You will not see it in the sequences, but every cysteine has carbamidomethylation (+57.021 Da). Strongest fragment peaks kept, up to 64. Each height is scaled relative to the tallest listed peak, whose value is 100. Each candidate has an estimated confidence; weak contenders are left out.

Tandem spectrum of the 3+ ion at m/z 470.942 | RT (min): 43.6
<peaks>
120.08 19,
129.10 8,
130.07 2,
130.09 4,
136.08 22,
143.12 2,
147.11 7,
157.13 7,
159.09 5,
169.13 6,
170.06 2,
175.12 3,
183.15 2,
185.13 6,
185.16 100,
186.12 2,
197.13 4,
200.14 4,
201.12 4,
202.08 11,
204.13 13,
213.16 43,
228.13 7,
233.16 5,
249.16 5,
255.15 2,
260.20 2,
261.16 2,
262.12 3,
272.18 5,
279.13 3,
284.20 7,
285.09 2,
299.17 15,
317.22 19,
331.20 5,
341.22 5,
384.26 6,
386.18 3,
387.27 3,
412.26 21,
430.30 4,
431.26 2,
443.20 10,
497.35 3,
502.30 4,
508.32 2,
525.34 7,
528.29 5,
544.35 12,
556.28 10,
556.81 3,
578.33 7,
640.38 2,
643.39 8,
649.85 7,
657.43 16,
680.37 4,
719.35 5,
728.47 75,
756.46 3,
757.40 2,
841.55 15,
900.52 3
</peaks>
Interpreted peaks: 147.11 y1 +K, 640.38 y6, 900.52 y8 +FL, 202.08 b2 +SN, 129.10 y1-H2O, 130.09 y1-NH3, 120.08 Imm-F
Proposed peptides:
  SNIPVFLVGHVTK, probability 60%
Precursor neutral mass: 1409.804 Da
Likely also present: VLAINILGK/2 at m/z 470.81, with 204.13 y2, 213.16 b2, 284.20 b3, 317.22 y3, 430.30 y4, 544.35 y5, 657.43 y6, 728.47 y7, 841.55 y8

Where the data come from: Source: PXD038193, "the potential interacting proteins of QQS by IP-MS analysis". The sample was sourced from Arabidopsis thaliana. For digestion, trypsin was used. Setup: LTQ, HCD.